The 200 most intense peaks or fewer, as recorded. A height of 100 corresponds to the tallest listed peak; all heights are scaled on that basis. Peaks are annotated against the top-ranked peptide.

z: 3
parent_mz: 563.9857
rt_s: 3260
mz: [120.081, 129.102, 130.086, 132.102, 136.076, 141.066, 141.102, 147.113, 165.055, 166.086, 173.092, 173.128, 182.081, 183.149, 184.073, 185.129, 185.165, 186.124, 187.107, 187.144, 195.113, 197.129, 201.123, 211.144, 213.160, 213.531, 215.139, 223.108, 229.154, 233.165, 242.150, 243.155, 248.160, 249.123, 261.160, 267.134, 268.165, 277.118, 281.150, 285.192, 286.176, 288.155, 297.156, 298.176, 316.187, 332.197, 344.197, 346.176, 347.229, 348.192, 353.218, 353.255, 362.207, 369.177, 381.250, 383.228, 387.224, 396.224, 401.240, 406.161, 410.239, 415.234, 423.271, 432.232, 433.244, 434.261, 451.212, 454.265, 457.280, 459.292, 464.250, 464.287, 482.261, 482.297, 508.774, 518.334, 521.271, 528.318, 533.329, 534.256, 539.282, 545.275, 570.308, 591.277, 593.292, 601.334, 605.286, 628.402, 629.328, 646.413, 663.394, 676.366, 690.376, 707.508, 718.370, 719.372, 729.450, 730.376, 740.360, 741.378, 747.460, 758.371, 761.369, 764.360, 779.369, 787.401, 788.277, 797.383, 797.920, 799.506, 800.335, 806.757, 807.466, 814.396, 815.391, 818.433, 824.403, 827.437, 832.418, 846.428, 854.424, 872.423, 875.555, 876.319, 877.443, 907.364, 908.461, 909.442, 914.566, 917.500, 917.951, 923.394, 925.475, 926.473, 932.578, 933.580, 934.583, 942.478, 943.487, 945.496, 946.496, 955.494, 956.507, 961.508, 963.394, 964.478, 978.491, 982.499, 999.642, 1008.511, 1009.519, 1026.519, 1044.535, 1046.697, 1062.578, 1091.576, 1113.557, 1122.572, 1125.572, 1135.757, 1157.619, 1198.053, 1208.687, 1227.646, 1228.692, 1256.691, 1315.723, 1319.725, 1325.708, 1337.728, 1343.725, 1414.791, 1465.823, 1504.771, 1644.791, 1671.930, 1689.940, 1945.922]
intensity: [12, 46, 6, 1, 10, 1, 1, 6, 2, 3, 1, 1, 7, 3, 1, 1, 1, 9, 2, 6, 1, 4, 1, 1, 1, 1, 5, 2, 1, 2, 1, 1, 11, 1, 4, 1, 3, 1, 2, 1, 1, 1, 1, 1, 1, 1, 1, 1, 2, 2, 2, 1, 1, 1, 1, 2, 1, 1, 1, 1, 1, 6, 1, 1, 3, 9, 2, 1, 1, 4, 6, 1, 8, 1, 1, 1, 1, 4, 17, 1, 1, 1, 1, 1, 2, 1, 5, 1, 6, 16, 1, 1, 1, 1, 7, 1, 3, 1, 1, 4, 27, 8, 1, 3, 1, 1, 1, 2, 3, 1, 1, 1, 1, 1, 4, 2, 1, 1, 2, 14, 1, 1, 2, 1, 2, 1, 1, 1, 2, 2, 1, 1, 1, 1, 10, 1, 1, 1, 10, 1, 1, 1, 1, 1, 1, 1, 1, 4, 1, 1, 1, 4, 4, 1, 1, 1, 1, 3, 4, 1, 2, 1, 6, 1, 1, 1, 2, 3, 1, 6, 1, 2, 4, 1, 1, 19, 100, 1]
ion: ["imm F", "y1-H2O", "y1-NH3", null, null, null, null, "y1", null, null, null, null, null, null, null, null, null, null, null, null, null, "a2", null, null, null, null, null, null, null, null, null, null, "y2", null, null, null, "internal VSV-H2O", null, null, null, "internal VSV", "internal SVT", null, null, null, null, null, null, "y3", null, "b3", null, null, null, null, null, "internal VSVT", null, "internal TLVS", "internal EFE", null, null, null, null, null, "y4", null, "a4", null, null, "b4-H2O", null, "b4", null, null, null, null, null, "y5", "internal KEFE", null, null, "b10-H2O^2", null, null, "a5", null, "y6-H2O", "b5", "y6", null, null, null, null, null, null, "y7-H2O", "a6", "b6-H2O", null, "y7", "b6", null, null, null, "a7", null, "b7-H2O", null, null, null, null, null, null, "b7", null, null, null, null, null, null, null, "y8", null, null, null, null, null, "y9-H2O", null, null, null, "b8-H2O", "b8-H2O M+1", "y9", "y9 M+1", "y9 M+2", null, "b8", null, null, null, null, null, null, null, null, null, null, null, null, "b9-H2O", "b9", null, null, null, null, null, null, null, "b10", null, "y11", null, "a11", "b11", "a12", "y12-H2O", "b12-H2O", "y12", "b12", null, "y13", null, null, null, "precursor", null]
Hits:
- (-17.03)-QLKEFEGKTLVSVTK (confident)
Modified residues: cyclisation to pyroglutamate on the N-terminus
Mass error: +0.2 ppm
Bonds covered: 13 of 14
Residues the ladder does not order: Q1-L2
Likely interfering peptide: YSISERLEM (2+, m/z 564.27): y6 764.360, y7 877.443, y8 964.478, b8 978.491

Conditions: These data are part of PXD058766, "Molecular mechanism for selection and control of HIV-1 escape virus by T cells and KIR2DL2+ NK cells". The study covers Homo sapiens and Human immunodeficiency virus 1. Recorded for this sample: strain: CD4.221-C*12:02; material: B lymphoblastoid cells; treatment: HIV-1 NL4-3 PolV472A infection; genotype: virus Pol V472A mutant; time: 3 days post infection; extract: HLA class I peptides (W6/32 immunoprecipitation); fraction: odd fraction pool. Protease treatment was omitted before the peptides were measured. Instrument: Q Exactive HF.